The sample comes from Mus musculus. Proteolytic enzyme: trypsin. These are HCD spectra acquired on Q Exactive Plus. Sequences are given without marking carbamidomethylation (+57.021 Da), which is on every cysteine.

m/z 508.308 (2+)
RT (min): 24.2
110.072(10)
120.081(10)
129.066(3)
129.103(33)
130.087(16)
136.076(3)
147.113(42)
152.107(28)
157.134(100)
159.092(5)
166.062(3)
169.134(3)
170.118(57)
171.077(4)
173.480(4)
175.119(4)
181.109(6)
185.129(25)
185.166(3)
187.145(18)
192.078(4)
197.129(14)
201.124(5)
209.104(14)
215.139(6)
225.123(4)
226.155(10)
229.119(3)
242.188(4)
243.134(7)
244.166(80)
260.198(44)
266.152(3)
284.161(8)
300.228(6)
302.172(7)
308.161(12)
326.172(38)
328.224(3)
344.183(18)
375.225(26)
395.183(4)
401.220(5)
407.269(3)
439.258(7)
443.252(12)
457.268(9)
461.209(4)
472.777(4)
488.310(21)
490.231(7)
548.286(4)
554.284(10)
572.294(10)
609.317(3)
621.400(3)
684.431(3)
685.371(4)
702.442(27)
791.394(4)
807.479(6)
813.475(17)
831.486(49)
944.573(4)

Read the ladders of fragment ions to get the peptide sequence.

Precursor neutral mass is 1014.601 Da (m/z 508.308, charge state 2+).

The y-ion series, read from the C-terminus, with a start of 19.018 (water plus a proton):
y1 147.113: +128.095 = K
y2 260.198: +113.085 = L/I
y3 375.225: +115.027 = D
y4 488.310: +113.085 = L/I
y? 702.442: +214.132 = a gap, perhaps L/I + T
y? 831.486: +129.044 = E
y? 944.573: +113.087 = L/I
MH+ minus the last y ion: 71.04 = A

Result: ALE[gap 214.132]LDLK, incomplete where a mass is shown. I and L are not distinguished.

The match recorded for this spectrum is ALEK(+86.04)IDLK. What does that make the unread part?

214.132 Da is K(+86.04), whose residues add up to 214.132.
Total: 1014.596 Da calculated, 1014.601 Da from the precursor.

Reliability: 0.90
Assignments:
ion	m/z
a2	157.13
y6	831.49
y2	260.20
y1	147.11
internal EK(+86.04)-H2O	326.17
y1-H2O	129.10
y5	702.44
y3	375.23
b2	185.13
y4	488.31
internal EK(+86.04)	344.18
y6-H2O	813.48
y1-NH3	130.09
internal K(+86.04)ID	443.25
internal EK(+86.04)ID	572.29
internal LEK(+86.04)	457.27
internal LE	243.13
internal LEK(+86.04)-H2O	439.26
internal LE-CO	215.14
internal K(+86.04)I-CO	300.23
internal ID-CO	201.12
internal LE-H2O	225.12
y2-H2O	242.19
y7	944.57
y5-H2O	684.43
internal K(+86.04)I	328.22
internal ID	229.12